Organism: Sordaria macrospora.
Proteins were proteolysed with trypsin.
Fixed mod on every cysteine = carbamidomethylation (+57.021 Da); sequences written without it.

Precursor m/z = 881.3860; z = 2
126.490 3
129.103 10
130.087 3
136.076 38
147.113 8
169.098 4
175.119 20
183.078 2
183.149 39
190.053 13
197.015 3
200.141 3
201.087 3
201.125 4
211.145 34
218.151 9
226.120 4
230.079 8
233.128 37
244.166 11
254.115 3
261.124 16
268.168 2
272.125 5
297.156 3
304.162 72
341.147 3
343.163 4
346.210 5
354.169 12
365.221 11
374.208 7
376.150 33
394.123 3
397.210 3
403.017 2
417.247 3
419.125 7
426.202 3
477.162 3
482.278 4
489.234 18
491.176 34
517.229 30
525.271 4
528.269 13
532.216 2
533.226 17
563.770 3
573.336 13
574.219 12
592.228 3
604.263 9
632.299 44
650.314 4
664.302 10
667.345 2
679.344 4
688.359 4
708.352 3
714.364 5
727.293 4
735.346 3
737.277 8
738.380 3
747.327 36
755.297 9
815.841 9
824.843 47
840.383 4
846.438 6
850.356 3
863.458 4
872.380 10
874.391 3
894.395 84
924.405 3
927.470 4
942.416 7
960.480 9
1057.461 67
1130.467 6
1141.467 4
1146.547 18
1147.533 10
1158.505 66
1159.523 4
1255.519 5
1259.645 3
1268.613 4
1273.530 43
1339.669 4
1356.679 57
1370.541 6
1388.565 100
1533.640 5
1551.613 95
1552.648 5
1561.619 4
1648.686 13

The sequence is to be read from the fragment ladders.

Precursor at m/z 881.3860 and 2+, hence neutral mass 1760.757 Da.

y series, C-terminal residue first, counted from water plus a proton (19.018):
y1 175.119: +156.101 = R
y2 304.162: +129.043 = E
y4 533.226: +229.064 = possibly D + N (order not shown)
y5 632.299: +99.073 = V
y6 747.327: +115.028 = D
y7 894.395: +147.068 = F
y8 1057.461: +163.066 = Y
y9 1158.505: +101.044 = T
y10 1273.530: +115.025 = D
y11 1388.565: +115.035 = D
y12 1551.613: +163.048 = Y
From the last y ion to the intact peptide (MH+): 210.15 = possibly L/I + P (order not shown)

For the b series, read from the N-terminus and start from a proton (1.007):
b2 211.145: +210.138 = possibly L/I + P (order not shown)
b3 374.208: +163.063 = Y
b4 489.234: +115.026 = D
b5 604.263: +115.029 = D
b? 1130.467: +526.204 = a gap of unknown composition

The steps fix <gap 210.138>YDDTYFDV<gap 229.064>ER, where a mass stands for residues that they leave open.

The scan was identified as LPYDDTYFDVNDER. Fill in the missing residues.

210.138 = LP (calculated 210.137)
229.064 = ND (calculated 229.070)
Its calculated mass is 1760.753 Da, and the precursor gives 1760.757.

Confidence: high
Identified fragments: {"136.076": "imm(Y)", "175.119": "y1", "183.149": "a2", "211.145": "b2", "230.079": "ND internal", "233.128": "PY-CO internal", "261.124": "PY internal", "304.162": "y2", "346.210": "a3", "374.208": "b3", "376.150": "PYD internal", "394.123": "YDD internal", "489.234": "b4", "491.176": "PYDD internal", "533.226": "y4", "592.228": "PYDDT internal", "604.263": "b5", "632.299": "y5", "747.327": "y6", "815.841": "y13-H2O 2+", "824.843": "y13 2+", "850.356": "b7-H2O", "872.380": "precursor-H2O 2+", "894.395": "y7", "1057.461": "y8", "1130.467": "b9", "1141.467": "y9-NH3", "1158.505": "y9", "1255.519": "y10-H2O", "1273.530": "y10", "1370.541": "y11-H2O", "1388.565": "y11", "1551.613": "y12", "1648.686": "y13"}